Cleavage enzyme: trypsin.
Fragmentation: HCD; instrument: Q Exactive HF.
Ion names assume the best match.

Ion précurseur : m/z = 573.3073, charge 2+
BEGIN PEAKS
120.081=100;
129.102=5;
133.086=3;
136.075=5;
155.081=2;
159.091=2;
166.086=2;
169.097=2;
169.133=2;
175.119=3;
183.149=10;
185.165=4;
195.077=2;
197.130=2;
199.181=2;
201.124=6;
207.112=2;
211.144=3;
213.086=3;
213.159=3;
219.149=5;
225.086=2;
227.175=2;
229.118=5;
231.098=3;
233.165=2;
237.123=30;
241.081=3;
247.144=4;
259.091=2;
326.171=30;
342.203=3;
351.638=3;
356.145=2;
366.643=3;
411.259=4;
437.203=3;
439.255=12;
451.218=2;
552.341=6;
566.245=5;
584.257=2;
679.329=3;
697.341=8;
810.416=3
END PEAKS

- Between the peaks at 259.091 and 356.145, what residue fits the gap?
  The step is 97.054; proline (P) has residue mass 97.053 and matches it.

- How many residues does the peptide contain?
  A total of 10 residues.

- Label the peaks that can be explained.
  y2 at 237.123, b2 at 259.091, b3 at 356.145, b5 at 584.257, b6 at 697.341, b2-H2O at 241.081, b4-H2O at 451.218, b5-H2O at 566.245, b6-H2O at 679.329, a2 at 231.098, internal PI-CO at 183.149, internal IV-CO at 185.165, internal II-CO at 199.181, internal ID-CO at 201.124, internal PI at 211.144, internal IV at 213.159, internal VF-CO at 219.149, internal II at 227.175, internal ID at 229.118, internal VF at 247.144, internal PID at 326.171, internal IDI at 342.203, internal PIDI at 439.255, internal PIDII at 552.341, immonium F at 120.081

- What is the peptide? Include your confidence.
  EEPIDIIVFA 0.99

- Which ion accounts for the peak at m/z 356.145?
  At m/z 356.145 the ion is b3, which denotes the first 3 residues (EEP), charge 1+.

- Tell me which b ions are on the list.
  b2, b3, b5 and b6.

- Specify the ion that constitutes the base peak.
  m/z 120.081 is assigned as immonium F, that is, the immonium ion of phenylalanine.